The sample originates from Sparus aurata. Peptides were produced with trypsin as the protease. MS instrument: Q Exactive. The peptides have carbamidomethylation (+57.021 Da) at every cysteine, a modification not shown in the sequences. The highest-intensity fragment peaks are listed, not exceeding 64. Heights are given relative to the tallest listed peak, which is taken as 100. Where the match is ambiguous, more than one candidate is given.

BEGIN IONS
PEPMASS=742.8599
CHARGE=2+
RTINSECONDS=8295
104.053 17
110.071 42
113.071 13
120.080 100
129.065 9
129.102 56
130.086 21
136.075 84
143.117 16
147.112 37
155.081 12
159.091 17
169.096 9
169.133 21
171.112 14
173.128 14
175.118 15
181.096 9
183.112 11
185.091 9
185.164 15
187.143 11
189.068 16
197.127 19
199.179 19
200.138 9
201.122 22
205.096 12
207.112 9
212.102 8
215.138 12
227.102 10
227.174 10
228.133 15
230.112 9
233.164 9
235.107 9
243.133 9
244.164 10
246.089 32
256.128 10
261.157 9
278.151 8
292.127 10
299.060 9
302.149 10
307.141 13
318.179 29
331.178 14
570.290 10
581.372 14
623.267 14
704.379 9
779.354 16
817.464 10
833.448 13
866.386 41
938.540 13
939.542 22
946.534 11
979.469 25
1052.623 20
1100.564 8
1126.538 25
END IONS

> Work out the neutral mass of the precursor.
(m/z − 1.00728) × 2 = 1483.705 Da.

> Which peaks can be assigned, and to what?
* 147.112 = y1
* 278.151 = y2
* 623.267 = y5
* 779.354 = y7
* 866.386 = y8
* 979.469 = y9
* 1126.538 = y10
* 189.068 = b2
* 246.089 = b3
* 129.102 = y1-H2O
* 130.086 = y1-NH3
* 302.149 = int. MGL
* 318.179 = int. GLF
* 104.053 = immonium M
* 120.080 = immonium F

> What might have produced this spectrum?
GMGLFLSGVTDEMK
Certainty: 99%
Not ruled out: none in contention

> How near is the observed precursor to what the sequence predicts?
Theoretical m/z 742.8598; mass error +0.1 ppm.

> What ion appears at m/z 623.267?
The peak at m/z 623.267 is the ion y5, which here means the last 5 residues (TDEMK), charge 1+.